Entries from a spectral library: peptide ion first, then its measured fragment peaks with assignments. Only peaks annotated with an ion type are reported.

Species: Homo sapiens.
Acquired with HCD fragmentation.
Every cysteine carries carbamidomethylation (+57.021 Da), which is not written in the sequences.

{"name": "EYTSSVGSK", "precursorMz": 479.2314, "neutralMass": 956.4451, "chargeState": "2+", "ms2": [[129.103,232,"y1-H2O"],[130.087,127,"y1-NH3"],[136.076,450,"imm(Y)"],[145.062,16,"internal-GS"],[147.113,201,"y1"],[161.093,96,"internal-TS-CO"],[171.077,152,"internal-TS-H2O"],[187.108,13,"y4-NH3²⁺"],[189.088,71,"internal-TS"],[216.135,101,"y2-H2O"],[226.120,16,"internal-SVG-H2O"],[234.146,233,"y2"],[244.131,19,"internal-SVG"],[265.119,576,"a2"],[273.156,114,"y3-H2O"],[275.104,165,"b2-H2O"],[291.167,999,"y3"],[293.114,21,"b2"],[331.161,24,"internal-SSVG"],[333.177,27,"y7²⁺"],[372.224,30,"y4-H2O"],[376.152,339,"b3-H2O"],[390.237,423,"y4"],[459.258,80,"y5-H2O"],[477.269,853,"y5"],[546.287,128,"y6-H2O"],[564.302,998,"y6"],[647.338,94,"y7-H2O"],[665.348,782,"y7"]]}
Estimated probability: 0.99

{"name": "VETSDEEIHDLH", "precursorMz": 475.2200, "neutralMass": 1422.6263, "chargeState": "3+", "ms2": [[102.055,545,"imm(E)"],[110.071,670,"imm(H)"],[156.077,800,"y1"],[161.092,207,"internal-TS-CO"],[171.077,102,"internal-TS-H2O"],[175.071,27,"internal-SD-CO"],[185.057,31,"internal-SD-H2O"],[189.087,136,"internal-TS"],[201.123,999,"a2"],[203.066,104,"internal-SD"],[203.103,69,"internal-ET-CO"],[213.087,120,"internal-ET-H2O"],[217.082,92,"internal-DE-CO"],[229.118,478,"b2"],[231.097,437,"internal-ET"],[241.083,69,"internal-EE-H2O"],[245.076,154,"internal-DE"],[251.149,73,"y2-H2O"],[253.093,173,"internal-HD"],[259.092,73,"internal-EE"],[261.126,35,"y4²⁺"],[269.160,319,"y2"],[286.103,59,"internal-TSD-H2O"],[304.114,80,"internal-TSD"],[332.109,61,"internal-SDE"],[366.178,198,"y3-H2O"],[374.119,61,"internal-DEE"],[384.188,219,"y3"],[433.155,58,"internal-ETSD"],[437.705,58,"y7-H2O²⁺"],[461.152,34,"internal-SDEE"],[495.217,29,"y8-H2O²⁺"],[503.238,32,"y4-H2O"],[504.223,102,"y8²⁺"],[521.245,325,"y4"],[547.739,167,"y9²⁺"],[589.264,59,"y10-H2O²⁺"],[598.265,120,"y10²⁺"],[634.335,131,"y5"],[653.784,31,"y11-H2O²⁺"],[654.280,35,"y11-H2O²⁺ 13C"],[662.774,29,"y11²⁺"],[745.364,28,"y6-H2O"],[763.369,87,"y6"],[892.407,78,"y7"],[1007.440,100,"y8"],[1094.461,82,"y9"]]}
Estimated probability: 0.99

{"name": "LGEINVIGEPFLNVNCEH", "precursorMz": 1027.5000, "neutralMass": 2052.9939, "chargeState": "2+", "ms2": [[102.055,86,"imm(E)"],[110.071,257,"imm(H)"],[120.081,466,"imm(F)"],[143.117,82,"a2"],[156.077,216,"y1"],[171.113,219,"b2"],[186.124,173,"internal-NV-CO"],[187.071,72,"internal-GE"],[214.118,257,"internal-NV"],[215.139,69,"internal-EI-CO"],[217.135,61,"internal-PF-CO"],[228.134,271,"internal-IN"],[243.133,89,"internal-EI"],[245.128,87,"internal-PF"],[267.110,52,"y2-H2O"],[300.156,555,"b3"],[327.202,224,"internal-INV"],[357.177,94,"internal-EIN"],[385.243,101,"a4"],[413.239,80,"b4"],[414.199,80,"internal-GEIN"],[445.149,91,"y3"],[509.277,58,"b5-H2O"],[510.255,248,"b5-NH3"],[527.281,56,"b5"],[559.193,413,"y4"],[598.358,104,"a6"],[609.326,195,"b6-NH3"],[626.351,501,"b6"],[658.258,166,"y5"],[685.365,58,"internal-PFLNVN"],[739.437,64,"b7"],[772.299,247,"y6"],[885.391,190,"y7"],[1111.494,93,"y9-H2O"],[1129.510,990,"y9"],[1258.564,239,"y10"],[1298.546,82,"y11-NH3"],[1315.576,999,"y11"],[1428.660,648,"y12"]]}
Estimated probability: 0.99

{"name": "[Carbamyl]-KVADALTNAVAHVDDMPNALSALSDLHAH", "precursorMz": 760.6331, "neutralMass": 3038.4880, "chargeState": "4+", "ms2": [[209.103,101,"y2-H2O"],[212.103,579,"internal-PN"],[227.114,122,"y2"],[243.181,238,"a2"],[254.149,367,"b2-NH3"],[258.108,110,"internal-ADA"],[271.176,183,"b2"],[283.140,297,"internal-PNA"],[322.186,45,"internal-LHA"],[325.186,106,"b3-NH3"],[330.129,68,"internal-VDD"],[342.213,67,"b3"],[364.172,208,"y3"],[396.703,61,"y7²⁺"],[414.177,42,"internal-MPNA"],[432.220,49,"y8²⁺"],[440.212,59,"b4-NH3"],[453.206,111,"internal-SDLH"],[457.240,55,"b4"],[475.737,73,"y9²⁺"],[477.256,202,"y4"],[511.248,62,"b5-NH3"],[528.277,53,"b5"],[592.281,171,"y5"],[624.332,50,"b6-NH3"],[659.651,96,"b19³⁺"],[661.305,47,"y6-H2O"],[673.345,87,"y13²⁺"],[679.314,739,"y6"],[756.373,50,"precursor-NH3⁴⁺"],[773.874,145,"b15-NH3²⁺"],[782.389,401,"b15²⁺"],[792.397,519,"y7"],[838.906,67,"b16-H2O²⁺"],[839.390,99,"b16-NH3²⁺"],[847.910,303,"b16²⁺"],[853.890,147,"y16²⁺"],[863.435,375,"y8"],[910.455,44,"b9-NH3"],[927.480,48,"b9"],[932.455,136,"y9-H2O"],[944.950,60,"b18-NH3²⁺"],[950.467,999,"y9"],[953.458,123,"b18²⁺"],[980.466,52,"b19-NH3²⁺"],[988.983,62,"b19²⁺"],[1007.479,39,"y19²⁺"],[1036.507,59,"b20-H2O²⁺"],[1063.550,207,"y10"],[1134.585,65,"y11"],[1248.619,40,"y12"],[1345.691,58,"y13"],[1677.794,68,"b16-NH3"],[1694.804,57,"b16"]]}
Estimated probability: 0.99

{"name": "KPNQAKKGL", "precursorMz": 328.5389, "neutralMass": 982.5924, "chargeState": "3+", "ms2": [[101.072,22,"imm(Q)"],[101.108,15,"a1"],[132.102,55,"y1"],[184.108,40,"internal-PN-CO"],[189.124,53,"y2"],[200.139,29,"internal-AK"],[209.128,18,"b2-NH3"],[212.103,149,"internal-PN"],[226.154,32,"b2"],[243.109,45,"internal-NQ"],[257.197,25,"internal-KK"],[285.840,19,"y8³⁺"],[314.146,25,"internal-NQA"],[314.196,16,"y6-NH3²⁺"],[317.219,101,"y3"],[322.185,15,"b3-H2O"],[322.863,213,"precursor-NH3³⁺"],[334.197,38,"b6²⁺"],[340.161,56,"internal-PNQ"],[340.199,28,"b3"],[371.217,27,"y7-NH3²⁺"],[379.730,105,"y7²⁺"],[389.732,21,"b7-NH3²⁺"],[398.245,22,"b7²⁺"],[411.199,31,"internal-PNQA"],[418.244,15,"b8-NH3²⁺"],[419.743,177,"y8-NH3²⁺"],[426.757,16,"b8²⁺"],[428.256,999,"y8²⁺"],[445.313,85,"y4"],[451.230,37,"b4-NH3"],[516.351,105,"y5"],[522.267,25,"b5-NH3"],[539.295,41,"b5"],[627.382,74,"y6-NH3"],[644.410,81,"y6"],[650.362,22,"b6-NH3"],[667.388,54,"b6"],[741.425,43,"y7-NH3"],[758.452,179,"y7"]]}
Estimated probability: 0.99

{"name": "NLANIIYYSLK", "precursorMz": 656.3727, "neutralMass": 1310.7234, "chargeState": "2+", "ms2": [[129.102,123,"y1-H2O"],[130.085,77,"y1-NH3"],[136.076,155,"imm(Y)"],[147.113,147,"y1"],[186.087,52,"internal-AN"],[200.140,999,"a2"],[228.135,546,"b2"],[299.171,220,"b3"],[341.222,103,"internal-NII"],[347.230,48,"y3"],[412.255,49,"internal-LANI"],[413.217,88,"b4"],[510.293,168,"y4"],[673.355,265,"y5"],[786.440,365,"y6"],[1013.568,330,"y8"],[1084.602,465,"y9"]]}
Estimated probability: 0.99